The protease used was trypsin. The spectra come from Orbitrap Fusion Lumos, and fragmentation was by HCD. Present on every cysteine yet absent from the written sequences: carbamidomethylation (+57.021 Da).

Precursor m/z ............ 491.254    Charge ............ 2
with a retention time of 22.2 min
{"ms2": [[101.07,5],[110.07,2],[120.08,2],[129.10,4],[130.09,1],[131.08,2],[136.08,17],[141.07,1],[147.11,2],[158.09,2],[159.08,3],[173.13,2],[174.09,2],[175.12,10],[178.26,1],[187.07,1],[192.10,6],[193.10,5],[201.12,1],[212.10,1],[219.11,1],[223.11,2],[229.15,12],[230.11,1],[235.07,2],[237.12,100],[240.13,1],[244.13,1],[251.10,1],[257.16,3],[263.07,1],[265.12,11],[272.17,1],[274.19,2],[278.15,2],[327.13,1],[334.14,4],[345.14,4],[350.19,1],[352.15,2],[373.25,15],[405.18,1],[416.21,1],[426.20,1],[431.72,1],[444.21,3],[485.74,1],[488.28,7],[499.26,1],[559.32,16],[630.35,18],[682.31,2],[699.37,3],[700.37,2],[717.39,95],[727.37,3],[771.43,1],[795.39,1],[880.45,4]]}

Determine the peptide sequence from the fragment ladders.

Since the precursor at m/z 491.254 has charge 2+, its neutral mass is 980.493 Da.

The y ions, taken from the C-terminus, build up from water plus a proton (19.018):
y1 175.12: +156.10 = R
y2 274.19: +99.07 = V
y3 373.25: +99.06 = V
y4 488.28: +115.03 = D
y5 559.32: +71.04 = A
y6 630.35: +71.03 = A
y7 717.39: +87.04 = S
y8 880.45: +163.06 = Y
Delta (MH+ - last y): 101.05 = T

The b ions, taken from the N-terminus, build up from a proton (1.007):
b2 265.12: +264.11 = maybe T + Y; order not shown
b3 352.15: +87.03 = S

The peptide that matches is TYSAADVVR, with a calculated mass of 980.493 Da.

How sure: high
Peak identities: 175.12 [y1 +R]; 274.19 [y2 +V]; 373.25 [y3 +V]; 488.28 [y4 +D]; 559.32 [y5 +A]; 630.35 [y6 +A]; 717.39 [y7 +S]; 880.45 [y8 +Y]; 265.12 [b2 +TY]; 352.15 [b3 +S]; 158.09 [y1-NH3]; 257.16 [y2-NH3]; 699.37 [y7-H2O]; 700.37 [y7-NH3]; 350.19 [y7-H2O 2+]; 431.72 [y8-H2O 2+]; 334.14 [b3-H2O]; 405.18 [b4-H2O]; 237.12 [a2]; 131.08 [int(SA-CO)]; 141.07 [int(SA-H2O)]; 159.08 [int(SA)]; 187.07 [int(AD)]; 212.10 [int(SAA-H2O)]; 223.11 [int(YS-CO)]; 230.11 [int(SAA)]; 251.10 [int(YS)]; 345.14 [int(SAAD)]; 136.08 [immonium Y]